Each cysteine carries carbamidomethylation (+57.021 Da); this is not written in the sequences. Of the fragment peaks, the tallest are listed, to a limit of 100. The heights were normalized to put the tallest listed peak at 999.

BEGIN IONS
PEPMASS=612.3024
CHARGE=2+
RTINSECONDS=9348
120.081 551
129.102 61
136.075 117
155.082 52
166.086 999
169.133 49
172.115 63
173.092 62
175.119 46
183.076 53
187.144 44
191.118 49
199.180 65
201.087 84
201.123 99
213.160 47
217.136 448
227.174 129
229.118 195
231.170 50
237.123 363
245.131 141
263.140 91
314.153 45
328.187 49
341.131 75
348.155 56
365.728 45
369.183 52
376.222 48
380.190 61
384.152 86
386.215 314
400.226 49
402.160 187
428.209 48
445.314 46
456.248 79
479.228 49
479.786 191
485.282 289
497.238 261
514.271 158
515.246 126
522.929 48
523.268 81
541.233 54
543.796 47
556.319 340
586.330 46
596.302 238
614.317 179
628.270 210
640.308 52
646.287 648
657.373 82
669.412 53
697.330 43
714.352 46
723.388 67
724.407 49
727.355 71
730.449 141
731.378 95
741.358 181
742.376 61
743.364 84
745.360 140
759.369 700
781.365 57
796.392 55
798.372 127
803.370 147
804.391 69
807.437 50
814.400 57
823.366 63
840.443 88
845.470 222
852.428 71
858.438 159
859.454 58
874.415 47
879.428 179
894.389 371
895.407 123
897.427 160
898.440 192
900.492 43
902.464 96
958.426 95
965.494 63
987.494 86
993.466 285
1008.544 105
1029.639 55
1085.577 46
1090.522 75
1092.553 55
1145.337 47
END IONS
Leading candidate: MISAGADLVEAF (0.99)
Modified residues: none
Error: -0.1 ppm
Bonds covered: 7 of 11
Precursor neutral mass: 1222.590 Da
Specificity: one end was not made by the enzyme
Fragment assignments:
mz,ion
166.09,y1
237.12,y2
1092.55,y11
245.13,b2
646.29,b7
759.37,b8
858.44,b9
348.16,y3-18
314.15,b3-18
628.27,b7-18
741.36,b8-18
217.14,a2
731.38,a8
328.19,DLV internal
120.08,imm F

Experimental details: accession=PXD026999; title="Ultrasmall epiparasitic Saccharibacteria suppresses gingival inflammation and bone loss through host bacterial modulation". Species of origin: Schaalia odontolytica. Experimental condition: material: cell wall; medium: brain heart infusion (BHI) broth; time: 24 h growth; extract: mutanolysin-released cell wall proteins. Digestion was done with trypsin. The instrument used was Orbitrap Fusion.